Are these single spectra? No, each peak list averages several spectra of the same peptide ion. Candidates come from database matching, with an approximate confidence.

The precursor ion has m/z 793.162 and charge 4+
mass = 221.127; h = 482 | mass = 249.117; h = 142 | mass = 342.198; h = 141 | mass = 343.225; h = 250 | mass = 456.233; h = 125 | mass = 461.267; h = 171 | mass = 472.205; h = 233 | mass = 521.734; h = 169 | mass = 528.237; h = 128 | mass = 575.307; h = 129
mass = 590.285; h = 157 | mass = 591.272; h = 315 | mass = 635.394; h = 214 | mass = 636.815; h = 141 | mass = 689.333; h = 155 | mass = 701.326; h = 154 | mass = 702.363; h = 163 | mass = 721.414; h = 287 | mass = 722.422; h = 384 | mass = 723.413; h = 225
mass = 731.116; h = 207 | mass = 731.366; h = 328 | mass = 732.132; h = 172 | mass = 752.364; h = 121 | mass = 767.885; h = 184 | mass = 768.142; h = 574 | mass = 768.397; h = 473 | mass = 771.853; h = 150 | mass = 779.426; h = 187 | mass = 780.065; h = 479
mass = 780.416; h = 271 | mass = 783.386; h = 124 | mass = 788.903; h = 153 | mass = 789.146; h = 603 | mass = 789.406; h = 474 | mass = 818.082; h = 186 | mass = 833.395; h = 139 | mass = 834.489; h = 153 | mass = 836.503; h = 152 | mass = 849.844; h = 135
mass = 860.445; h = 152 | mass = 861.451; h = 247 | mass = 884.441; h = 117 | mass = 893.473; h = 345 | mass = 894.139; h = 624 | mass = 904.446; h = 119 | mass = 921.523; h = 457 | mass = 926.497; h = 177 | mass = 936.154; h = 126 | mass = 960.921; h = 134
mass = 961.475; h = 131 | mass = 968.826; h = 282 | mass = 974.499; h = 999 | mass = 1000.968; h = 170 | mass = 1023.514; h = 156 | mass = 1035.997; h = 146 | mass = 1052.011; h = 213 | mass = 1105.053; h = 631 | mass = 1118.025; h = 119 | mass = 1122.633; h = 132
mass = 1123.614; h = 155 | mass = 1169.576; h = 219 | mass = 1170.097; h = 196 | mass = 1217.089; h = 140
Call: TFN[Deamidated]QVEIKPEMIGHYLAEFSISYKPVK, probability 0.70; TFNQ[Deamidated]VEIKPEMIGHYLAEFSISYKPVK, probability 0.25
Fragment ions (best match):
343.225: y3
721.414: y6
834.489: y7
921.523: y8
461.267: y8 2+
926.497: y16 2+
1105.053: y19 2+
860.445: y22 3+
893.473: y23 3+
936.154: y24 3+
702.363: y24 4+
974.499: y25 3+
731.116: y25 4+
1023.514: y26 3+
767.885: y26 4+
249.117: b2
591.272: b5
833.395: b7
961.475: b8
701.326: b18 3+
861.451: y15-NH3 2+
1169.576: b10-H2O
221.127: a2
788.903: p-NH3 4+
342.198: int VEI
528.237: int PEMIG
731.366: y25 4+ 13C
768.142: y26 4+ 13C
768.397: y26 4+ 13C2

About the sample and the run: Organism: Zea mays. Fragmentation was carried out by CID.